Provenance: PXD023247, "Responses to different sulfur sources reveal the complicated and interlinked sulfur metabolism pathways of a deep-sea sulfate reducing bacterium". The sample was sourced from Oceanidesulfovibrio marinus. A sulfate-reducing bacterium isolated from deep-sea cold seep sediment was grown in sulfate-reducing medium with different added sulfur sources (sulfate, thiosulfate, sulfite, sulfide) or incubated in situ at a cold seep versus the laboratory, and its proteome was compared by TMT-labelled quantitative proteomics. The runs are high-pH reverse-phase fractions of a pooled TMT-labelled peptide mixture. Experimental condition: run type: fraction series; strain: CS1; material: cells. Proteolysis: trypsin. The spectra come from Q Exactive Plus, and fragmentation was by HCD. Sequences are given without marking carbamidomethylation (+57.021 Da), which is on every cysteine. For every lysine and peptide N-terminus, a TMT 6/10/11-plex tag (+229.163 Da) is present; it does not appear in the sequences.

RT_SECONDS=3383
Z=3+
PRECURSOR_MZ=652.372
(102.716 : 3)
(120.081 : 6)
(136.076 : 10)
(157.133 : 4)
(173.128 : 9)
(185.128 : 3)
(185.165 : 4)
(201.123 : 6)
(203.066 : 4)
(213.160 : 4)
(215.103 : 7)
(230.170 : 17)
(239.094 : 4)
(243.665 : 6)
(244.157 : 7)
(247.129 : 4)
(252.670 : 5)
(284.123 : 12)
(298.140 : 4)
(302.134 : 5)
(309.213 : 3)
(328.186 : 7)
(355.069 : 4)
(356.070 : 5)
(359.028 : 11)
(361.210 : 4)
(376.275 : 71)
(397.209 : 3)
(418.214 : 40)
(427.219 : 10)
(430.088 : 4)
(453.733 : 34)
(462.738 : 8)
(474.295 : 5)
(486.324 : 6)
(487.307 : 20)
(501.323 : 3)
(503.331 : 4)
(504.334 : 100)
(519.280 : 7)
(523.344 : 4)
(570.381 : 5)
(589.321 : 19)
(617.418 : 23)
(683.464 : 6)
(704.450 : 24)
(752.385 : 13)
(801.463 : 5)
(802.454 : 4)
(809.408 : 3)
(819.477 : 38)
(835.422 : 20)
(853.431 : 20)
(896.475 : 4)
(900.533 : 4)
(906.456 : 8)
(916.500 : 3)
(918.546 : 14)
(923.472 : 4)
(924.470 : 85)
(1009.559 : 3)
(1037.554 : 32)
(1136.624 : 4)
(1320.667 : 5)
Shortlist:
1) MLDYTAIVDSLQK - 99%
PTMs: only the fixed ones; Chemical formula: C82[13C]8H149N17[15N]2O26S; Theoretical neutral mass: 1954.0851 Da; Matched intensity: 78%; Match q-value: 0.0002; Measured neutral mass: 1954.094 Da; Order not shown by the fragments: none
Fragment matches:
504.33,y2
924.47,b6
376.28,y1
819.48,y5
1037.55,b7
704.45,y4
617.42,y3
835.42,b5-18
853.43,b5
487.31,y2-17
589.32,b3
230.17,cleaved tag
918.55,y6
752.39,b4
284.12,internal VDS-18
136.08,imm Y
173.13,internal SL-28
906.46,b6-18
244.16,y2-17^2
328.19,internal IVD
215.10,internal VD
486.32,y2-18
201.12,internal SL
252.67,y2^2
302.13,internal VDS
801.46,y5-18
1320.67,b10-18
474.30,b2
203.07,internal DS
1136.62,b8
157.13,internal AI-28
185.17,internal IV-28
802.45,y5-17
900.53,y6-18
213.16,internal IV
896.48,a6
361.21,b1
309.21,y3^2
185.13,internal AI
1009.56,a7